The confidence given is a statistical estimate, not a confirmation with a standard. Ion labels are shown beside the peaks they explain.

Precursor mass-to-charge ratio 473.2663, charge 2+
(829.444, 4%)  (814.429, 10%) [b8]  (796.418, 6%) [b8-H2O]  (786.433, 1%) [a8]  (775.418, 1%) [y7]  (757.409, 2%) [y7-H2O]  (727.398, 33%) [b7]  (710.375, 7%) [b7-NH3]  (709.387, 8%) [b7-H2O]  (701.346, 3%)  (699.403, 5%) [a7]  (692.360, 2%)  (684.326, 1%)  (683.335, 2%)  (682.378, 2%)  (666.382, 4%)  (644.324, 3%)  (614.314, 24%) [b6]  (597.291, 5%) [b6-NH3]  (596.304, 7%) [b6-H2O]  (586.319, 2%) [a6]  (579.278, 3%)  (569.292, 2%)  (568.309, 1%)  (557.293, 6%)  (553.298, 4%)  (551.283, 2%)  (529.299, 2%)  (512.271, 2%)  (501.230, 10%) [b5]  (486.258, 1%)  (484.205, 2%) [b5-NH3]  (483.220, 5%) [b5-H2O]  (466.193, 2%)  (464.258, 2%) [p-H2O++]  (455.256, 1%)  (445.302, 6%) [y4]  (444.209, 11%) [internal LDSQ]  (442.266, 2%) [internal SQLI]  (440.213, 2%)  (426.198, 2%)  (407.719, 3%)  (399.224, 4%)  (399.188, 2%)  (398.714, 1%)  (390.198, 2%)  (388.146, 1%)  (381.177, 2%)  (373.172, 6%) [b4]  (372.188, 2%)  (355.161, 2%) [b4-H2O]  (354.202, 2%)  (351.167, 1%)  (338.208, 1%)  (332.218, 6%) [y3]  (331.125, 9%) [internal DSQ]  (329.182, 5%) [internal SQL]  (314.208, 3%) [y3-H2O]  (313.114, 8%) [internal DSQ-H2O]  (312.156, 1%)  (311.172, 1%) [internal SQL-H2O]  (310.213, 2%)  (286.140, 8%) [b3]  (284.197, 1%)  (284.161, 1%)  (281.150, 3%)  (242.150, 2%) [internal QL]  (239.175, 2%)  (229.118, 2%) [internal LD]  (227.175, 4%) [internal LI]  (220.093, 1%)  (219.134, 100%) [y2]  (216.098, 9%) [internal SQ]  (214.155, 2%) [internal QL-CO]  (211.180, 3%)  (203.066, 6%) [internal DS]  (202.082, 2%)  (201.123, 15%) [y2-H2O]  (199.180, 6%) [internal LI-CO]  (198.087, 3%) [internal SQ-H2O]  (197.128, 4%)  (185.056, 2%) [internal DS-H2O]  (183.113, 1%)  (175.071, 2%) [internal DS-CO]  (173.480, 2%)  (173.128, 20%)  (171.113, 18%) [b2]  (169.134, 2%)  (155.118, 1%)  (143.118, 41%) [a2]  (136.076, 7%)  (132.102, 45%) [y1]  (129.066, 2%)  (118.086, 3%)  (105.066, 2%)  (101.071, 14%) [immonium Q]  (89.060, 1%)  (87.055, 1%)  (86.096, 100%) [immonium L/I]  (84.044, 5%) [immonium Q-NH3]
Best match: GLDSQLISL (very high, 99%)
Calculated mass: 944.5179 Da
Error: +0.2 ppm
Intensity explained: 81%
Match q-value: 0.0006
Source protein: REST corepressor 2 (RCOR2, Q8IZ40)
Observed mass: 944.518 Da
Probable second peptide in the scan: AGDPVILYV, 2+, precursor 473.77. Ions: y1 at 118.086; b2 at 129.066; y2 at 281.150; b5 at 440.213; b6 at 553.298; b7 at 666.382; b8 at 829.444

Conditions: The biological material was derived from Homo sapiens. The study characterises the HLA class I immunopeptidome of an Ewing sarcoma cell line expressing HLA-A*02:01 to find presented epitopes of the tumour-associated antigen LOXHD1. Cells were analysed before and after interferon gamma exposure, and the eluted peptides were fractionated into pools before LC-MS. The sample: run type: fraction series; strain: SK-N-MC expressing HLA-A*02:01; material: cells; health: Ewing sarcoma; treatment: interferon gamma; dose: 100 IU/mL; time: 24 h; extract: HLA class I peptides (bb7.2 immunoprecipitation); fraction: 6. Proteolytic digestion was not part of the sample preparation. Instrument and fragmentation method: Orbitrap Fusion, HCD.